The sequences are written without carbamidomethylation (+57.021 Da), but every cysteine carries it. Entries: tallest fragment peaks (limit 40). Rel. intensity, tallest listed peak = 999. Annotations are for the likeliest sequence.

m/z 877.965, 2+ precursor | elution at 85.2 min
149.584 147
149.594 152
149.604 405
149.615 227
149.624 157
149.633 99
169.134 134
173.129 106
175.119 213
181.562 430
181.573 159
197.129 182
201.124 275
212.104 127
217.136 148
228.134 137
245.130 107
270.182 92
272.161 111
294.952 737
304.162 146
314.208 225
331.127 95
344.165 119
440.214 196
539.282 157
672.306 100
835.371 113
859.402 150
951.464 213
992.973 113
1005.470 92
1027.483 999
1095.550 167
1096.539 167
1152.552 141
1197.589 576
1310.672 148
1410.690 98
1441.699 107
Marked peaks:
mz,ion
175.119,y1
1027.483,y8
1197.589,y10
1310.672,y11
1441.699,y12
201.124,b2
314.208,b3
173.129,a2
ID: TVLMIGIPFQYTESR (prob. 0.90)
PTMs: none
Calculated mass: 1753.9073 Da
Explained intensity: 32%
Cleavages seen: 6 of 14
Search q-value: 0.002
Precursor neutral mass: 1753.915 Da
Order not fixed by the main ion series: T1-V2, G6-I7, P8-S14

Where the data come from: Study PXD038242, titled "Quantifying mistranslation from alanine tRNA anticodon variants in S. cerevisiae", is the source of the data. Derived from Saccharomyces cerevisiae. Conditions of this sample: material: cells; medium: medium lacking leucine and uracil. Digestion protease: trypsin. Tandem mass spectra were obtained on Orbitrap Eclipse by means of HCD fragmentation.